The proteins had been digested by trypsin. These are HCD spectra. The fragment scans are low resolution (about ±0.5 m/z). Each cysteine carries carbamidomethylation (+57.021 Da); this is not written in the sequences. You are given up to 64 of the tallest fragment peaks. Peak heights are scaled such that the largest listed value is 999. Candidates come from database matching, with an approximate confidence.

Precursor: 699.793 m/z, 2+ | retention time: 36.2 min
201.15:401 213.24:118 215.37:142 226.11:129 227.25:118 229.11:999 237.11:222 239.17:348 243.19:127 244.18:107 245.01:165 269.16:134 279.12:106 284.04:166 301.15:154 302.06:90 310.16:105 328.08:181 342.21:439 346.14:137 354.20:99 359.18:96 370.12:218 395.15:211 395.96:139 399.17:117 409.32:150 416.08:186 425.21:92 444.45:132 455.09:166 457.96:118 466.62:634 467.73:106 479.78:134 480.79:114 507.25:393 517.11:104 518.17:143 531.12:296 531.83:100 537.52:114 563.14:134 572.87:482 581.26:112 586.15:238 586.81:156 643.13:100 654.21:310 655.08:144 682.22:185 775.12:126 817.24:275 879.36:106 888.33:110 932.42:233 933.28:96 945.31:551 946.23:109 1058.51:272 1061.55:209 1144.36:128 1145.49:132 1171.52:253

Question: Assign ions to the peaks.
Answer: y2 +AF 237.11, b2 +TH 239.17, b3 +M 370.12, b4 +H 507.25, b5 +F 654.21, b6 +Y 817.24, b7 +D 932.42, b7^2 466.62, b8 +E 1061.55, b9-18 1144.36, a3 342.21, b5 13C 655.08, b7 13C 933.28

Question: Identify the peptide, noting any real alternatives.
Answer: {"THMHFYDETAF": "99%"}

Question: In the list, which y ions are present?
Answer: y2.

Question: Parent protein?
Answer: Metallothiol transferase FosB (fosB, O31817), residues 134 to 144.